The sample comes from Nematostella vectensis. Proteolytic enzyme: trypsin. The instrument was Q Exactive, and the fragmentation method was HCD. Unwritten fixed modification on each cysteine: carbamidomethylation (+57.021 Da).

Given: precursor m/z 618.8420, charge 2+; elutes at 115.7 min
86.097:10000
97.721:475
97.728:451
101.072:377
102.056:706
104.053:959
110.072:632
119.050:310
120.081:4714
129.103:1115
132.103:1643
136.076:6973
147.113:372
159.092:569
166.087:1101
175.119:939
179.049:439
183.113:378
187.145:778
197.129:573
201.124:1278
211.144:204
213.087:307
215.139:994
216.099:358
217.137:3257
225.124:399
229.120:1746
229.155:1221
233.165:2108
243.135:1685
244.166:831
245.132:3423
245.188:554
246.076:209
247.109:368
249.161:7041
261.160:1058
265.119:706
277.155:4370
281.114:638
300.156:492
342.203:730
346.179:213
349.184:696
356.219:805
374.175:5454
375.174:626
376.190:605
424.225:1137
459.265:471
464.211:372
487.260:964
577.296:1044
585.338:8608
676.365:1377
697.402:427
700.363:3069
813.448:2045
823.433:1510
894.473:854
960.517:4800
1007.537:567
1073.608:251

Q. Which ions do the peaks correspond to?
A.
* 86.097 = immonium L/I
* 102.056 = immonium E
* 120.081 = immonium F
* 136.076 = immonium Y
* 175.119 = y1
* 201.124 = internal-ID-28
* 211.144 = internal-PL
* 213.087 = internal-DP
* 229.120 = internal-ID
* 233.165 = internal-LF-28
* 249.161 = a2
* 261.160 = internal-LF
* 277.155 = b2
* 376.190 = internal-FID
* 424.225 = b3
* 585.338 = y5
* 700.363 = y6
* 813.448 = y7
* 960.517 = y8
* 1073.608 = y9

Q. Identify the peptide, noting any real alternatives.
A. YLFIDPLAER
Conf.: 98%

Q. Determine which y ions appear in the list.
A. y1, y5, y6, y7, y8 and y9.

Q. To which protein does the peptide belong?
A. Uncharacterized protein (NEMVEDRAFT_v1g243058, A7S5T2), residues 59 to 68; number of other genes with the same peptide: 2.

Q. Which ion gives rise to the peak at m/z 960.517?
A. The peak at m/z 960.517 is assigned to y8, which represents the last 8 residues (FIDPLAER), charge 1+.

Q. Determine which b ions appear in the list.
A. b2 and b3.